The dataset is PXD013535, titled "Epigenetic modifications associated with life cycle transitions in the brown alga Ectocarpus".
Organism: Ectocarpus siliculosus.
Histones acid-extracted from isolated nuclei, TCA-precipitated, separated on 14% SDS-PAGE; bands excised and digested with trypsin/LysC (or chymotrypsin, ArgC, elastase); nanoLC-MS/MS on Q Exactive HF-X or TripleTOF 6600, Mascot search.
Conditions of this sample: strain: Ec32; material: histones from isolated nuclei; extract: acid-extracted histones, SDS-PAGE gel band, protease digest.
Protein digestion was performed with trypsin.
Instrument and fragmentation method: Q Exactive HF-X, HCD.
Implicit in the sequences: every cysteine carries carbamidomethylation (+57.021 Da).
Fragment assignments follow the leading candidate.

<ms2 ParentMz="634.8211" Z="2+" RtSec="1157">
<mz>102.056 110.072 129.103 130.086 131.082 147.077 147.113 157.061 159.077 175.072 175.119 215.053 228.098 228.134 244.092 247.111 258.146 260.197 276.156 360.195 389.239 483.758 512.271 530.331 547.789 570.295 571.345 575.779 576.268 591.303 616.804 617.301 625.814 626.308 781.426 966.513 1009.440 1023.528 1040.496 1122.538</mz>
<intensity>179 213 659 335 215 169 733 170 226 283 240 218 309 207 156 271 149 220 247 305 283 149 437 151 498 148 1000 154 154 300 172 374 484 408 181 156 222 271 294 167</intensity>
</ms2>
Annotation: 147.113 y1; 260.197 y2; 530.331 y6; 781.426 y8; 966.513 y11; 483.758 y11++; 1023.528 y12; 512.271 y12++; 547.789 y13++; 591.303 y14++; 175.072 b2; 1009.440 b13; 1122.538 b14; 129.103 y1-H2O; 130.086 y1-NH3; 157.061 b2-H2O; 228.098 b3-H2O; 147.077 a2; 625.814 p-H2O++; 626.308 p-NH3++; 131.082 int. SA-CO; 159.077 int. SA; 110.072 Imm-H
Assignment: SSAGGGANHGAAALK [0.99]
Mods: none
Theoretical neutral mass: 1267.6269 Da
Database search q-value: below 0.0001
Protein match: Uncharacterized protein (Esi_0097_0008, D7G999)
Species: Ectocarpus siliculosus
Residues whose order the peaks leave open: G5-A7, N8-H9, G10-A13